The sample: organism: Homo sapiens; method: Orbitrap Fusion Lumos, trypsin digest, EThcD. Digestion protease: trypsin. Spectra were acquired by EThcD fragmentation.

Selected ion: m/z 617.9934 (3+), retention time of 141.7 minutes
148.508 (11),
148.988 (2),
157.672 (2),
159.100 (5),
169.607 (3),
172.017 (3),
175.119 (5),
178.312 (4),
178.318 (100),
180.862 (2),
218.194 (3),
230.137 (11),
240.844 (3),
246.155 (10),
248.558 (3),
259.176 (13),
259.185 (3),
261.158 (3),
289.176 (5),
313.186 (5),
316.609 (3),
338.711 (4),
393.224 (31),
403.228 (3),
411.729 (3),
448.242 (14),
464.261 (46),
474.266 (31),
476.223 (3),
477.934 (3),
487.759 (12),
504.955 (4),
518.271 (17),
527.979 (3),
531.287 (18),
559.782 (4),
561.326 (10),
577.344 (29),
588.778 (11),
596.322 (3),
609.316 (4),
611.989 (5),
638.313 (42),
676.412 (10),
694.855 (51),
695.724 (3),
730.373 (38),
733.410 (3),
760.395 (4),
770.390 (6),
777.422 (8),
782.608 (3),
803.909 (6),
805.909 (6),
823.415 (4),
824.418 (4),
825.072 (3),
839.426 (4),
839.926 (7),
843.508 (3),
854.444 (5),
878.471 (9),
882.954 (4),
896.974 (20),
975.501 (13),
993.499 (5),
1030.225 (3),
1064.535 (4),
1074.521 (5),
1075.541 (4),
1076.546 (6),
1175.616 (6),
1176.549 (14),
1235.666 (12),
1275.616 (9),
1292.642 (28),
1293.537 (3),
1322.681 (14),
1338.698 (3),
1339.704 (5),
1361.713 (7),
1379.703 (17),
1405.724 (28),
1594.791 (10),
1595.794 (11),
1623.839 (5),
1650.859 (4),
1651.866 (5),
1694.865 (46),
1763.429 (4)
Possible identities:
#1 AGIAGSGFVTDAEVLAFAR (near certain)
Chemical formula: C83H130N22O26
Monoisotopic mass: 1850.9527 Da
Intensity explained: 54%
Cleavages seen: 17 of 18
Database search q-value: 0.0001
Order taken from the database: G5-S6
Marked peaks: c18 = 1694.865, y4 = 464.261, c6 = 474.266, y3 = 393.224, y5 = 577.344, c14 = 1292.642, c15 = 1405.724, c7 = 531.287, z13 = 1379.703, z4 = 448.242, b13 = 1176.549, z12 = 1322.681, c3 = 259.176, z9 = 975.501, z16+H = 1595.794, z2 = 230.137, y6 = 676.412, y2 = 246.155, z16 = 1594.791, z5 = 561.326, c10 = 878.471, b14 = 1275.616, c9 = 777.422, y16++ = 805.909, z10 = 1076.546, z11 = 1175.616, y15++ = 770.390, y1 = 175.119, precursor-H2O+++ = 611.989, b4 = 313.186, z17++ = 854.444, y5++ = 289.176, z1 = 159.100, c11 = 993.499, c17 = 1623.839, y12 13C = 1339.704, y10-NH3 = 1075.541, c12 = 1064.535, b9 = 760.395, y6++ = 338.711, z18++ = 882.954, y12 = 1338.698, y11++ = 596.322, y7++ = 403.228